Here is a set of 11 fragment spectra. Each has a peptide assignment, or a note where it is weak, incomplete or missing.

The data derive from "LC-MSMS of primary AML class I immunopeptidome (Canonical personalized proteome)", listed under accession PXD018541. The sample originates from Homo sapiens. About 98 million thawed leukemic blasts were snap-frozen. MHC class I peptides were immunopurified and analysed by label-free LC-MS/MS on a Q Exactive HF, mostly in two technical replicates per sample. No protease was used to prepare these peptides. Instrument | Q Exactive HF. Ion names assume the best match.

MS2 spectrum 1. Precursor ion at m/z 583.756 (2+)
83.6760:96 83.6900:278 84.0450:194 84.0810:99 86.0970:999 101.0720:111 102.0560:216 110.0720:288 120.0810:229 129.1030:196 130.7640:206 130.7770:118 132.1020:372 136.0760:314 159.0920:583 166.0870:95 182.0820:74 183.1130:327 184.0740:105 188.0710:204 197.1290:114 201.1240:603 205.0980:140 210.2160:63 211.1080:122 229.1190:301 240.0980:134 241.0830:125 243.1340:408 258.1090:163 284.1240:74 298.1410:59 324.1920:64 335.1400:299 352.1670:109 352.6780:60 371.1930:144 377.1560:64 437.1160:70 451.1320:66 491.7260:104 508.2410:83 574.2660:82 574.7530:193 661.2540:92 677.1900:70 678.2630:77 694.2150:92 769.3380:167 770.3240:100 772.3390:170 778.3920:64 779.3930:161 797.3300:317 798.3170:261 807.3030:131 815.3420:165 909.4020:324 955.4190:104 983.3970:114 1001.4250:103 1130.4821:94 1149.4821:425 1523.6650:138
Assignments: {"y1": 166.09, "y2": 352.17, "y6": 772.34, "y7": 909.40, "b2": 258.11, "b7": 815.34, "b8": 1001.43, "b2-H2O": 240.10, "b2-NH3": 241.08, "b3-H2O": 377.16, "b6-NH3": 661.25, "b7-H2O": 797.33, "b7-NH3": 798.32, "a1": 101.07, "precursor-H2O 2+": 574.75, "internal GPE": 284.12, "imm E-H2O": 84.05, "imm E": 102.06, "imm H": 110.07, "imm F": 120.08, "imm W": 159.09}
First choice: QEHGPEHWF
How sure: confident
Calculated mass: 1165.4941 Da
Order taken from the database: Q1-E2, G4-H7

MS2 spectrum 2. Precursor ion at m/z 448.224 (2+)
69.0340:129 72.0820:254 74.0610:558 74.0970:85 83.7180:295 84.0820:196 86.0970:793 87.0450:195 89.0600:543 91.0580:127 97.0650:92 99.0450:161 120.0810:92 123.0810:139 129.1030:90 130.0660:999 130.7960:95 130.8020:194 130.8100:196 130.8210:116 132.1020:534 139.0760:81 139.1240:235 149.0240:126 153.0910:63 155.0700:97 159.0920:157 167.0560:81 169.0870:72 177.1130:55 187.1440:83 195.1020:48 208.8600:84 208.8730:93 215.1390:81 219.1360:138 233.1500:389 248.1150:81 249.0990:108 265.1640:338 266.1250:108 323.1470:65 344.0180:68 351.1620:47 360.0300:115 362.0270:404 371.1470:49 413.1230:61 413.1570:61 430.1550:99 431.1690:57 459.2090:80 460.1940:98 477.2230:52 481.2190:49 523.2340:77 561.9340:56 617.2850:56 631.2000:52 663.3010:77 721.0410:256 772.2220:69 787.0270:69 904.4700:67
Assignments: {"y1": 132.10, "y2": 233.15, "b2": 266.13, "b3": 323.15, "b5": 477.22, "b6": 663.30, "y2-H2O": 215.14, "b2-H2O": 248.12, "b2-NH3": 249.10, "b5-H2O": 459.21, "b5-NH3": 460.19, "imm T": 74.06, "imm L/I": 86.10, "imm W": 159.09}
First choice: QHGPGWTL
How sure: confident
Calculated mass: 894.4348 Da
Order taken from the database: Q1-H2, P4-G5

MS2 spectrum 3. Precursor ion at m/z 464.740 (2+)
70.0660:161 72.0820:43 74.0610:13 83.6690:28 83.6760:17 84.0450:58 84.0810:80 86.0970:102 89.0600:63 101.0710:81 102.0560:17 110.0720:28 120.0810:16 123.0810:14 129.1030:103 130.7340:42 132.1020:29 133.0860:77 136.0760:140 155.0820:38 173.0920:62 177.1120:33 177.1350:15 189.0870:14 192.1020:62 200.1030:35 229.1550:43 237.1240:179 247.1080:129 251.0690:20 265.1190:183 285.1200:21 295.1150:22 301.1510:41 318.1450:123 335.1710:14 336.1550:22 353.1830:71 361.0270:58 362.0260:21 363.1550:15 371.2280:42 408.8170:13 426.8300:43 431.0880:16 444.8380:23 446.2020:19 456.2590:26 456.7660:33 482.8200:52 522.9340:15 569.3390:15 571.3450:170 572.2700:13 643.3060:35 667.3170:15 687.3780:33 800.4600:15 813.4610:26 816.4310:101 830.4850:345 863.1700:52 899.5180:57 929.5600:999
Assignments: {"y1": 132.10, "b5": 572.27, "b6": 643.31, "imm P": 70.07, "imm E-H2O": 84.05, "imm K-NH3": 84.08, "imm L/I": 86.10, "imm Q": 101.07, "imm E": 102.06}
First choice: KEAQDAPGL
How sure: tentative

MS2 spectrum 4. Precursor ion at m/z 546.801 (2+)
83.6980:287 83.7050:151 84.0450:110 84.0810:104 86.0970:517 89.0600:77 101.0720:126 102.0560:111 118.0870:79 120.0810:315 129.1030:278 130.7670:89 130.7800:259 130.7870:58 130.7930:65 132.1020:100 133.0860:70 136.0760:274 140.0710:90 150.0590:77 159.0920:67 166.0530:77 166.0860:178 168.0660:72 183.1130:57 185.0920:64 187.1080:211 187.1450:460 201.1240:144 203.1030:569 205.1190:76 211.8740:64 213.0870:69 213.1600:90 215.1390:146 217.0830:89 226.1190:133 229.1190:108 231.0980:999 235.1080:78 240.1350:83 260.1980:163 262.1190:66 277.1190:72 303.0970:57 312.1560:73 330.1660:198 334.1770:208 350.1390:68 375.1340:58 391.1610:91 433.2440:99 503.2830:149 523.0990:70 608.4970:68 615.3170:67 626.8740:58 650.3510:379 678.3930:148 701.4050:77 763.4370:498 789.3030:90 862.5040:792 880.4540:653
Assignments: {"y1": 132.10, "y2": 260.20, "y4": 503.28, "y5": 650.35, "y6": 763.44, "y7": 862.50, "b2": 231.10, "b3": 330.17, "b2-H2O": 213.09, "b3-H2O": 312.16, "a2": 203.10, "internal EV-CO": 201.12, "internal VL": 213.16, "internal EV": 229.12, "internal FN": 262.12, "internal FNE": 391.16, "imm E-H2O": 84.05, "imm K-NH3": 84.08, "imm L/I": 86.10, "imm E": 102.06, "imm F": 120.08}
First choice: TEVLFNEKI
How sure: confident
Calculated mass: 1091.5863 Da
Order taken from the database: T1-E2, N6-E7

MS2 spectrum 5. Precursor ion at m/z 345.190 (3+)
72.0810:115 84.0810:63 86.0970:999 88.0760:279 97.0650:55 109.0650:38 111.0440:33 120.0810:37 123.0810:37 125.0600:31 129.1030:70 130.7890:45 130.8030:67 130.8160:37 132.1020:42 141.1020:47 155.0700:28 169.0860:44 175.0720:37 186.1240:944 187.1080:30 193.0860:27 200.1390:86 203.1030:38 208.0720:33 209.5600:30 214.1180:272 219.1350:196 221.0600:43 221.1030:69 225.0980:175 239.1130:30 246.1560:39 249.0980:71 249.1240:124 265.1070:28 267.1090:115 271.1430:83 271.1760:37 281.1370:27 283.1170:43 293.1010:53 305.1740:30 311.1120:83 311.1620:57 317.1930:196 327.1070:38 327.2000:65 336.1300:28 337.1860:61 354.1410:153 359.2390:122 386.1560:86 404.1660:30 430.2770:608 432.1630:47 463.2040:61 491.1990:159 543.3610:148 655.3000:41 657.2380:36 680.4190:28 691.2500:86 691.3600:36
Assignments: {"y1": 132.10, "y3": 359.24, "y4": 430.28, "y5": 543.36, "y6": 680.42, "b2": 225.10, "b3": 354.14, "b4": 491.20, "y2-NH3": 271.18, "b3-H2O": 336.13, "a4": 463.20, "internal HEH-H2O": 386.16, "internal HEH": 404.17, "imm L/I": 86.10}
First choice: SHEHIAARL
How sure: confident
Calculated mass: 1032.5465 Da
Order taken from the database: S1-H2, A7-R8

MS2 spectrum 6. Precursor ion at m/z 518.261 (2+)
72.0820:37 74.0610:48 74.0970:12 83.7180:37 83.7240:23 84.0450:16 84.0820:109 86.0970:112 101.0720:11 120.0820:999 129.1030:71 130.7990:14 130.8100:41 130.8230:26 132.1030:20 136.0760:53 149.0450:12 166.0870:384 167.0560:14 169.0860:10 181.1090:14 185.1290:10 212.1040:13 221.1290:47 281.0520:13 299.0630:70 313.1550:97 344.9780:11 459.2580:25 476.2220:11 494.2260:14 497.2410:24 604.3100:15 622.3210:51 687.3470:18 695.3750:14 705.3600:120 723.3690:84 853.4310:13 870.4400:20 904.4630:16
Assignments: {"y1": 166.09, "y2": 313.16, "b5": 459.26, "b6": 622.32, "b7": 723.37, "b8": 870.44, "b5-H2O 2+": 221.13, "b6-H2O": 604.31, "b7-H2O": 705.36, "a7": 695.38, "imm T": 74.06, "imm K-NH3": 84.08, "imm F": 120.08, "imm Y": 136.08}
First choice: KTGTAYTFF
How sure: confident
Calculated mass: 1034.5073 Da
Order taken from the database: K1-A5

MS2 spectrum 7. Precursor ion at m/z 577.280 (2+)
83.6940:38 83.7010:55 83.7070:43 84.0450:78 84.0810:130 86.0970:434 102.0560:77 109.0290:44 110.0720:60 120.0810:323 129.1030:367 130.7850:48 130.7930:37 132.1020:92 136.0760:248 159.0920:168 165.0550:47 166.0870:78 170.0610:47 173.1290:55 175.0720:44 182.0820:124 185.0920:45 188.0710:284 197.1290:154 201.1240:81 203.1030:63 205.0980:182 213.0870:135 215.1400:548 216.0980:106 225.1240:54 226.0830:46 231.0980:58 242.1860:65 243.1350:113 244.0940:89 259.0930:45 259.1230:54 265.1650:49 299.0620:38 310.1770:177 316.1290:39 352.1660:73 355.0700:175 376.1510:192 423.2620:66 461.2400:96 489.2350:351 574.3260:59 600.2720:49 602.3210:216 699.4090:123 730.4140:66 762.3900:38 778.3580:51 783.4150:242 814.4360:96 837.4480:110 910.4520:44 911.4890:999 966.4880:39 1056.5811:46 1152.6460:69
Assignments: {"y1": 205.10, "y2": 352.17, "b2": 231.10, "b2-H2O": 213.09, "a2": 203.10, "imm E-H2O": 84.05, "imm E": 102.06, "imm F": 120.08, "imm W": 159.09}
First choice: TEVTQTAAFW
How sure: fairly confident
Calculated mass: 1152.5451 Da
Order taken from the database: T1-E2, V3-A8

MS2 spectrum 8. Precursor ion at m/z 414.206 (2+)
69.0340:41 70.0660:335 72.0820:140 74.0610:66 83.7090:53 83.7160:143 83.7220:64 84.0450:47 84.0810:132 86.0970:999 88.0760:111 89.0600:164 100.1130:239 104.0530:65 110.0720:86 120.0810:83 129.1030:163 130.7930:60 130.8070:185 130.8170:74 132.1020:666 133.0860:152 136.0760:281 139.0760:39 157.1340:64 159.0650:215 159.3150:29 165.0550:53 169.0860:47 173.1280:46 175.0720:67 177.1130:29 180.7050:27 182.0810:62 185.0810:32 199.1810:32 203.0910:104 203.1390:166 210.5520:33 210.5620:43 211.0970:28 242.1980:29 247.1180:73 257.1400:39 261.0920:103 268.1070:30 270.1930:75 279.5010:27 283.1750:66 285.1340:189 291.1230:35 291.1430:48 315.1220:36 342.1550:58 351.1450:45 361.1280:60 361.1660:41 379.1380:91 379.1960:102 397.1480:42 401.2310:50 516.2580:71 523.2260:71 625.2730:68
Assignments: {"y1": 132.10, "y2": 203.14, "b2": 285.13, "b3": 342.16, "b6": 625.27, "a2": 257.14, "imm P": 70.07, "imm E-H2O": 84.05, "imm L/I": 86.10, "imm H": 110.07, "imm F": 120.08}
First choice: FHGPGEAL
How sure: fairly confident
Calculated mass: 826.3974 Da
Order taken from the database: F1-H2, P4-E6

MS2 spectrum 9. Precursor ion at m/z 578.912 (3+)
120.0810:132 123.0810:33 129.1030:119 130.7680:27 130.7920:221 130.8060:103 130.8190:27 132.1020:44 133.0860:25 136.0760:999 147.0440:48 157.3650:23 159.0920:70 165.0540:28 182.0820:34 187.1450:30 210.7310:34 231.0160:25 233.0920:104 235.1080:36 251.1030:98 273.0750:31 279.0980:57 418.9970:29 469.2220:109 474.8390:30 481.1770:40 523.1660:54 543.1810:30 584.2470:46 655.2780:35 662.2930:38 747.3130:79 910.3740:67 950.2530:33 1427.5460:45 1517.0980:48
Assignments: {"y1": 182.08, "y3": 469.22, "y4": 584.25, "y5": 747.31, "y6": 910.37, "y9 2+": 655.28, "b2": 279.10, "a2": 251.10, "imm F": 120.08, "imm Y": 136.08}
First choice: YDFQRDYYDRMY
How sure: confident
Calculated mass: 1733.7144 Da
Order taken from the database: Y1-D2, Q4-D6, R10-M11

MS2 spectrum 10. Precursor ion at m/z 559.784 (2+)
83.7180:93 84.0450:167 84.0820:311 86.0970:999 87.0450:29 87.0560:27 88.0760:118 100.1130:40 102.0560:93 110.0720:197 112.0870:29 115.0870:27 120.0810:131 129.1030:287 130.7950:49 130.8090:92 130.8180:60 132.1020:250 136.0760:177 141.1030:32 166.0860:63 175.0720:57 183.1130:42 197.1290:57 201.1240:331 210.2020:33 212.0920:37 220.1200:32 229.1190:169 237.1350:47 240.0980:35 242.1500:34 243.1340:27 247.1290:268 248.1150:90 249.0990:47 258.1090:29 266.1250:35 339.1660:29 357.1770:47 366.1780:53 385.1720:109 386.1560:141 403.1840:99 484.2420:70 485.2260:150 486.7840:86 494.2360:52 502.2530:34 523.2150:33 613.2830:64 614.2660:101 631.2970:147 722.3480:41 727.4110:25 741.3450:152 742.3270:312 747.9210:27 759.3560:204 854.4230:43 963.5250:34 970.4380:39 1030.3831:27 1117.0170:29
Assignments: {"y1": 132.10, "y2": 247.13, "b2": 266.13, "b3": 403.18, "b4": 502.25, "b5": 631.30, "b6": 759.36, "b8 2+": 494.24, "y2-H2O": 229.12, "b2-H2O": 248.12, "b2-NH3": 249.10, "b3-H2O": 385.17, "b3-NH3": 386.16, "b4-H2O": 484.24, "b4-NH3": 485.23, "b5-H2O": 613.28, "b5-NH3": 614.27, "b6-H2O": 741.35, "b6-NH3": 742.33, "b7-H2O": 854.42, "b8-NH3": 970.44, "internal HV": 237.14, "internal EQ-H2O": 240.10, "internal QL": 242.15, "internal EQ": 258.11, "internal VEQ-H2O": 339.17, "internal VEQ": 357.18, "internal HVE": 366.18, "imm E-H2O": 84.05, "imm L/I": 86.10, "imm E": 102.06, "imm H": 110.07}
First choice: QHHVEQLDL
How sure: confident
Calculated mass: 1117.5516 Da
Order taken from the database: Q1-H2

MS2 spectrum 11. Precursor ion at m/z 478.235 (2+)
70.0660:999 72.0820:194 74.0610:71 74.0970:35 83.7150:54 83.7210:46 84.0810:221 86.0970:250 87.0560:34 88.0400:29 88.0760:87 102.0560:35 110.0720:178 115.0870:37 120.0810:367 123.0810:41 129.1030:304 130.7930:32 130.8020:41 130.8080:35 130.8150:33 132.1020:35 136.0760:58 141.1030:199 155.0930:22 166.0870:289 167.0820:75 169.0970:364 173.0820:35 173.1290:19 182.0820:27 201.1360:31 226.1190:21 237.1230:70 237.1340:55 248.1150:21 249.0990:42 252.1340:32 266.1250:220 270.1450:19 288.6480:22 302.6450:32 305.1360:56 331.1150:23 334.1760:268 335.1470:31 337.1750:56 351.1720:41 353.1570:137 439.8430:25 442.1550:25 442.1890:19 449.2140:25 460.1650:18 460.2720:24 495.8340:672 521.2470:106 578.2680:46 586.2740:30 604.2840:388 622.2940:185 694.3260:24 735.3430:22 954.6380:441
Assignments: {"y1": 166.09, "y2": 237.12, "y3": 334.18, "b2": 266.13, "b3": 353.16, "b5": 521.25, "b6": 622.29, "b2-H2O": 248.12, "b2-NH3": 249.10, "b3-H2O": 335.15, "b6-H2O": 604.28, "b6-H2O 2+": 302.65, "b7-H2O 2+": 351.17, "internal PA-CO": 141.10, "internal PA": 169.10, "internal PAT-H2O": 252.13, "internal PAT": 270.15, "imm P": 70.07, "imm T": 74.06, "imm H": 110.07, "imm F": 120.08}
First choice: HQSPATPAF
How sure: confident
Calculated mass: 954.4559 Da
Order taken from the database: H1-Q2, P4-A5